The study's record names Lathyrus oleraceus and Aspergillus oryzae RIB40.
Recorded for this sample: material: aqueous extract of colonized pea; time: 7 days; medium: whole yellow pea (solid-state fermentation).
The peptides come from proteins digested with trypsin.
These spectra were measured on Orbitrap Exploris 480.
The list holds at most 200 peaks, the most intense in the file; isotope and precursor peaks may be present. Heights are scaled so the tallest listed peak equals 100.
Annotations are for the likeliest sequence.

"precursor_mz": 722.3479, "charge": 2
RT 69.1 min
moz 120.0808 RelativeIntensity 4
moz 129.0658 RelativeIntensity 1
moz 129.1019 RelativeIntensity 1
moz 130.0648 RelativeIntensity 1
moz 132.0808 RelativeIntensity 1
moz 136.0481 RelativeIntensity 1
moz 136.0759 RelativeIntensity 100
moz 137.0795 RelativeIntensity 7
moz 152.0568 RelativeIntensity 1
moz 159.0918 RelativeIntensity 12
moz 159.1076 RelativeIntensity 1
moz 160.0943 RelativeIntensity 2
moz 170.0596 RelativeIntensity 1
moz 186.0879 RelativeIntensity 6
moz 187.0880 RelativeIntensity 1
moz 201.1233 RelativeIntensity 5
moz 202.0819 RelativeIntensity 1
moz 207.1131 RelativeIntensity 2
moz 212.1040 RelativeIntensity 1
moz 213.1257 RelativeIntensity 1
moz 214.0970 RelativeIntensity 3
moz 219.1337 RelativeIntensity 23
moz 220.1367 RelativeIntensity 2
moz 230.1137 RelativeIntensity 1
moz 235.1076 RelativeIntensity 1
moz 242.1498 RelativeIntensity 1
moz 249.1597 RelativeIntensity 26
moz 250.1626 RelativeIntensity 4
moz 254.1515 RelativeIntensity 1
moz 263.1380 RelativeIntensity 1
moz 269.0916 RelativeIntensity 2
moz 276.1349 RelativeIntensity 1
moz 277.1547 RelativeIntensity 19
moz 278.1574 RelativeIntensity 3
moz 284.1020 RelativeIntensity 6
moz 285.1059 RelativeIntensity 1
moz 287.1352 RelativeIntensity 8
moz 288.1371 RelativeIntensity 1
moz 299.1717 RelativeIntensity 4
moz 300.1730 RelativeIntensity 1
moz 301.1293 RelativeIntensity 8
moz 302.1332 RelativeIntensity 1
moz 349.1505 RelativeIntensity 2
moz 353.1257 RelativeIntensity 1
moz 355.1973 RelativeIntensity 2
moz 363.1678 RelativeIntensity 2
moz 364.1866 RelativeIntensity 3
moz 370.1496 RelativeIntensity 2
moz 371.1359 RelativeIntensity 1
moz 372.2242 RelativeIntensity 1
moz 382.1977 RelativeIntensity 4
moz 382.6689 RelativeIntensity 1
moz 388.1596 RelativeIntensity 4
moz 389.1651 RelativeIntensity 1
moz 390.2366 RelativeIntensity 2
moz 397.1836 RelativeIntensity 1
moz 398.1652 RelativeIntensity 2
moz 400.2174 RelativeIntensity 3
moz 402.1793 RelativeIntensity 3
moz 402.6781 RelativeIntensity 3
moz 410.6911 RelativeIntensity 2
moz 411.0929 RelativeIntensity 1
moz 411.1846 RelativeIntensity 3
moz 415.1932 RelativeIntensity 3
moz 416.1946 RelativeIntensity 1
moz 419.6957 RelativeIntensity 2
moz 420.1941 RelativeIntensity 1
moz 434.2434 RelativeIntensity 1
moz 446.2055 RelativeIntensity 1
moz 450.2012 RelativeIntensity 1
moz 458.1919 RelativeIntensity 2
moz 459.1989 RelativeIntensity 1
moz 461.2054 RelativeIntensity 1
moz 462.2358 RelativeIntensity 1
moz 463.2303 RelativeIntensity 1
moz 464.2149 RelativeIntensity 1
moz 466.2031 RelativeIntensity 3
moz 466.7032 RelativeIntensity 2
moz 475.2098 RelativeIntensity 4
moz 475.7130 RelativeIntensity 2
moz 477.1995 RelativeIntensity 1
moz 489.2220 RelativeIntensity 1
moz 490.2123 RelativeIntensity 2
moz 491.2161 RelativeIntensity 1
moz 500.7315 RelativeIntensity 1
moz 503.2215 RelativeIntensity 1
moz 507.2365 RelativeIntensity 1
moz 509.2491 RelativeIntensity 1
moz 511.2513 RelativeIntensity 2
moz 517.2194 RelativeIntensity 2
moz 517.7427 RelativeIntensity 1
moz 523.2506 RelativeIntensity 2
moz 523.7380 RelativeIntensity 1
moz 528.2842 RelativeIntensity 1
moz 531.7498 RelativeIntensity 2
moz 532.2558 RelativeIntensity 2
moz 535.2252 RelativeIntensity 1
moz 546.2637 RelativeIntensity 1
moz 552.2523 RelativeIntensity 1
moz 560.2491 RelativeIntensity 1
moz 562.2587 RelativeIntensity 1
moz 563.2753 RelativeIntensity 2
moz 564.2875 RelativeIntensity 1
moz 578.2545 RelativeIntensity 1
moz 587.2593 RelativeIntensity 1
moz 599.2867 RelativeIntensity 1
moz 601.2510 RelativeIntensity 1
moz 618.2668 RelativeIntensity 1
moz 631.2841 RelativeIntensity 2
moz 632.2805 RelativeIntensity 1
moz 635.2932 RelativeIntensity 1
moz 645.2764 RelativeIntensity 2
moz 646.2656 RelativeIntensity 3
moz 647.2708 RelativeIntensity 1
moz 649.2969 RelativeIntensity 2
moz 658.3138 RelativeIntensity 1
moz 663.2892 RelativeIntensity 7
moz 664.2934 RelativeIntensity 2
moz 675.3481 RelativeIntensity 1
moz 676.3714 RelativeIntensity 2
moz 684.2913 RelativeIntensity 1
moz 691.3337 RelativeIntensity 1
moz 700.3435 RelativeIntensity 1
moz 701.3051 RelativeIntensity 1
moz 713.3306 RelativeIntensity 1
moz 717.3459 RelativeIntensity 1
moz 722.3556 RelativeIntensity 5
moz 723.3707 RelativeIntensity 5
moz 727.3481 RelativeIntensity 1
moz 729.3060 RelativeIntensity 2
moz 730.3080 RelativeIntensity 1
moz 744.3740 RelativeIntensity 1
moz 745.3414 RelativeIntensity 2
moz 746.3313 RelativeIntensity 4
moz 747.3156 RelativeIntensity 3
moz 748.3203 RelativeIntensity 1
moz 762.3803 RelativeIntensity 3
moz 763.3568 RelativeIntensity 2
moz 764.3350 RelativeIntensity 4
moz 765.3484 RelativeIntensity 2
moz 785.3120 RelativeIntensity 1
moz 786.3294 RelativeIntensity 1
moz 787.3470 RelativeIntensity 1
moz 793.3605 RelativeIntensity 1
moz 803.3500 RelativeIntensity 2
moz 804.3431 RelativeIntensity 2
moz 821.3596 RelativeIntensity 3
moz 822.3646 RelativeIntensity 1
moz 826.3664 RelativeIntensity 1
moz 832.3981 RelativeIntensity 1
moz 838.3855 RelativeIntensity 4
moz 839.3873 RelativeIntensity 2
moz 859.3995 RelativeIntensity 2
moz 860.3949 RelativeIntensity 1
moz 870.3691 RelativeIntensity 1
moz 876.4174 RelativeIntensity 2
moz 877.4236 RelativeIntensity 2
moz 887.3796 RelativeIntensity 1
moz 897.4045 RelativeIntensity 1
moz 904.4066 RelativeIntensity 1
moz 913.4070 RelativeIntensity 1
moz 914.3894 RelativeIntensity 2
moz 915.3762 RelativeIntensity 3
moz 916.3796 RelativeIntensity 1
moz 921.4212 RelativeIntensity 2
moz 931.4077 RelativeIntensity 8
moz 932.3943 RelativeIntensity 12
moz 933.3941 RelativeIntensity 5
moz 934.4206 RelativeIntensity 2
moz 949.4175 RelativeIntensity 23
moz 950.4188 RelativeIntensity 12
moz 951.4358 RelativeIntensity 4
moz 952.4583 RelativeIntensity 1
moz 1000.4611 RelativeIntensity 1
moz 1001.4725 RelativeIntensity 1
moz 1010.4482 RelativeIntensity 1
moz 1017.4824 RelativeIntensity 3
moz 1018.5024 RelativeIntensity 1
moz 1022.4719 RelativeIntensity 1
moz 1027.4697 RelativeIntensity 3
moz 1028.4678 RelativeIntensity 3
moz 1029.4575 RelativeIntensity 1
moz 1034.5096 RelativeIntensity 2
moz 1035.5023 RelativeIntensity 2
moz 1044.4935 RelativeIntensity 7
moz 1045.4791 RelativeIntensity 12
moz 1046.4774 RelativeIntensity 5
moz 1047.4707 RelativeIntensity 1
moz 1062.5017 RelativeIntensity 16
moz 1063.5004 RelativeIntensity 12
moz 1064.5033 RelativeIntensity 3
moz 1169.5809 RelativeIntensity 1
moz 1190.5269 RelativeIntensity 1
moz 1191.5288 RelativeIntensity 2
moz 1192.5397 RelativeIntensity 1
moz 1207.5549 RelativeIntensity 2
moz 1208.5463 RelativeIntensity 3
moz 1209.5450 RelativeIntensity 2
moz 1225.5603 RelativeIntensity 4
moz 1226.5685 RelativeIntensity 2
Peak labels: 219.1337 [y2], 382.1977 [y3], 301.1293 [b2], 388.1596 [b3], 535.2252 [b4], 663.2892 [b5], 764.3350 [b6], 821.3596 [b7], 949.4175 [b8], 1062.5017 [b9], 1225.5603 [b10], 201.1233 [y2-H2O], 364.1866 [y3-H2O], 284.1020 [b2-NH3], 370.1496 [b3-H2O], 371.1359 [b3-NH3], 517.2194 [b4-H2O], 645.2764 [b5-H2O], 646.2656 [b5-NH3], 746.3313 [b6-H2O], 747.3156 [b6-NH3], 803.3500 [b7-H2O], 931.4077 [b8-H2O], 932.3943 [b8-NH3], 1044.4935 [b9-H2O], 1045.4791 [b9-NH3], 1207.5549 [b10-H2O], 1208.5463 [b10-NH3], 507.2365 [a4], 635.2932 [a5], 793.3605 [a7], 921.4212 [a8], 1034.5096 [a9], 186.0879 [int(GQ)], 202.0819 [int(NS)], 207.1131 [int(SF-CO)], 212.1040 [int(QT-H2O)], 230.1137 [int(QT)], 235.1076 [int(SF)], 242.1498 [int(QI)], 249.1597 [int(IY-CO)], 276.1349 [int(FQ)], 277.1547 [int(IY)], 287.1352 [int(QTG)], 299.1717 [int(GQI)], 349.1505 [int(NSF)], 363.1678 [int(SFQ)], 390.2366 [int(IYL)], 400.2174 [int(TGQI)], 415.1932 [int(QTGQ)], 462.2358 [int(GQIY)], 464.2149 [int(SFQT)], 120.0808 [immonium F], 136.0759 [immonium Y], 159.0918 [immonium W], 137.0795 [immonium Y 13C], 160.0943 [immonium W 13C], 220.1367 [y2 13C], 250.1626 [int(IY-CO) 13C], 278.1574 [int(IY) 13C], 285.1059 [b2-NH3 13C], 288.1371 [int(QTG) 13C], 300.1730 [int(GQI) 13C], 302.1332 [b2 13C], 389.1651 [b3 13C], 416.1946 [int(QTGQ) 13C], 647.2708 [b5-NH3 13C], 664.2934 [b5 13C], 748.3203 [b6-NH3 13C], 822.3646 [b7 13C], 933.3941 [b8-NH3 13C], 950.4188 [b8 13C], 1046.4774 [b9-NH3 13C], 1063.5004 [b9 13C], 1064.5033 [b9 13C2], 1209.5450 [b10-NH3 13C], 1226.5685 [b10 13C]
Potential peptides:
* WNSFQTGQIYLS (0.99)
PTMs: none | Chemical formula: C67H94N16O20 | Calculated mass: 1442.6830 Da | Matched intensity: 70% | Backbone bonds with an ion: 9 of 11 | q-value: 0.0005 | Protein: Inactive AA13 family lytic polysaccharide monooxygenase (AA13, Q2U8Y3) | Protein positions: 261-272 | Specificity: one end was not made by the enzyme | Order not shown by the fragments: W1-N2, L11-S12